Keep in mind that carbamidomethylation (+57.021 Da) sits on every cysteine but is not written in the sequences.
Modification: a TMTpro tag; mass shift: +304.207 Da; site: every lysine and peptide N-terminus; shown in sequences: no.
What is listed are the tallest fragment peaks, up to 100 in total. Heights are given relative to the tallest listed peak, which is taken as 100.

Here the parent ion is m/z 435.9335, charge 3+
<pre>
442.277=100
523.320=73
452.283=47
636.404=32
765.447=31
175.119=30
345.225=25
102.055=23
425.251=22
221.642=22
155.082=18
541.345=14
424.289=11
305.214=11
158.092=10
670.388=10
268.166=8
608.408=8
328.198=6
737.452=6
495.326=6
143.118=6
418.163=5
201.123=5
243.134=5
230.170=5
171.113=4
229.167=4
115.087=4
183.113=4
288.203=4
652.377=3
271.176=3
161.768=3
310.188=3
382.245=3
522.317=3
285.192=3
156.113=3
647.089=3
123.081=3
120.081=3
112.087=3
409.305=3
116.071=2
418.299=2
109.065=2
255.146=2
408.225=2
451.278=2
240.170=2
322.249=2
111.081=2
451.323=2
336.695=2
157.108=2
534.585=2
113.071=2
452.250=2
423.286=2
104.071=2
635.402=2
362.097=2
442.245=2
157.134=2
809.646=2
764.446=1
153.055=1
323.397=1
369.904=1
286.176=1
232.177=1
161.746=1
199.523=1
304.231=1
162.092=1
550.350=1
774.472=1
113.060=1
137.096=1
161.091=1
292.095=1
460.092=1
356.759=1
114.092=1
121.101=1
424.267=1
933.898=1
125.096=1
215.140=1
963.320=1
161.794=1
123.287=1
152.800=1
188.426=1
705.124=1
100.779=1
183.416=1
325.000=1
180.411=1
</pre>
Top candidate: FALEVPGLR 99%
PTMs: only the fixed ones; Monoisotopic mass: 1304.7777 Da; Precursor error: +0.7 ppm; Organism: Homo sapiens
Matched peaks: y(4) at 442.277, b(2) at 523.320, b(1) at 452.283, b(3) at 636.404, b(4) at 765.447, y(1) at 175.119, y(3) at 345.225, Imm-E at 102.055, y(4)-NH3 at 425.251, y(4)++ at 221.642, int(PG) at 155.082, y(5) at 541.345, a(1) at 424.289, intact tag at 305.214, y(1)-NH3 at 158.092, y(6) at 670.388, int(PGL) at 268.166, a(3) at 608.408, y(3)-NH3 at 328.198, a(4) at 737.452, a(2) at 495.326, int(GL-CO) at 143.118, int(LE) at 243.134, int(GL) at 171.113, y(2) at 288.203, y(6)-H2O at 652.377, y(5)++ at 271.176, Imm-F at 120.081, Imm-R-NH3 at 112.087, y(1)-H2O at 157.108, y(4)-H2O at 424.267, int(LE-CO) at 215.140

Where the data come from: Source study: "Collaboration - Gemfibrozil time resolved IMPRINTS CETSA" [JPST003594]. The sample was sourced from Homo sapiens. The sample: strain: PC3; fraction: 17. Enzymatic digestion was performed using trypsin. Measured on Q Exactive (HCD).